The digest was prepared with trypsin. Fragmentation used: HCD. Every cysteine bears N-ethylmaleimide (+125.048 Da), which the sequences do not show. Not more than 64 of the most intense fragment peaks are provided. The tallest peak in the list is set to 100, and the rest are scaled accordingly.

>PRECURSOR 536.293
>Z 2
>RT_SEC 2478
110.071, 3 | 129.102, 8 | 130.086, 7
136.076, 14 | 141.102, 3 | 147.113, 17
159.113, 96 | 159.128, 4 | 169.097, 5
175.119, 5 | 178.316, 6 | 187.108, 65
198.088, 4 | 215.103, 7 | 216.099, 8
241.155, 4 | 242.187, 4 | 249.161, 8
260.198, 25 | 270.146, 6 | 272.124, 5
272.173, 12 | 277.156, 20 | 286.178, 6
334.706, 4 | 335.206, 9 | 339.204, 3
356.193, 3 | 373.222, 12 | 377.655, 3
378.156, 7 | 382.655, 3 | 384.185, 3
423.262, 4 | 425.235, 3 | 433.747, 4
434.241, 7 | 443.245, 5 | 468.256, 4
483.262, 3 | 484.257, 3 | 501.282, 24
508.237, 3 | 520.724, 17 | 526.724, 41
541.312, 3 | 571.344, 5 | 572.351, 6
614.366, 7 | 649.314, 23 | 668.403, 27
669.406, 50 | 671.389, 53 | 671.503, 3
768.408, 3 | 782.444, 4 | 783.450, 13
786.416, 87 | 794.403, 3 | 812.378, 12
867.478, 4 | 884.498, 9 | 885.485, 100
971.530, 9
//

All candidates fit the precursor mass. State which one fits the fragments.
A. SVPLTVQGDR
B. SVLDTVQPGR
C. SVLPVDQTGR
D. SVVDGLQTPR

The answer is D, SVVDGLQTPR. The b and y ion matches total 5 for A, 4 for B, 4 for C and 11 for D.

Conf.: 0.99
Labelled peaks:
  175.12 y1
  272.17 y2
  373.22 y3
  501.28 y4
  614.37 y5
  671.39 y6
  786.42 y7
  885.49 y8
  443.25 y8++
  187.11 b2
  286.18 b3
  356.19 y3-NH3
  484.26 y4-NH3
  768.41 y7-H2O
  867.48 y8-H2O
  434.24 y8-H2O++
  169.10 b2-H2O
  159.11 a2
  215.10 internal VD
  272.12 internal VDG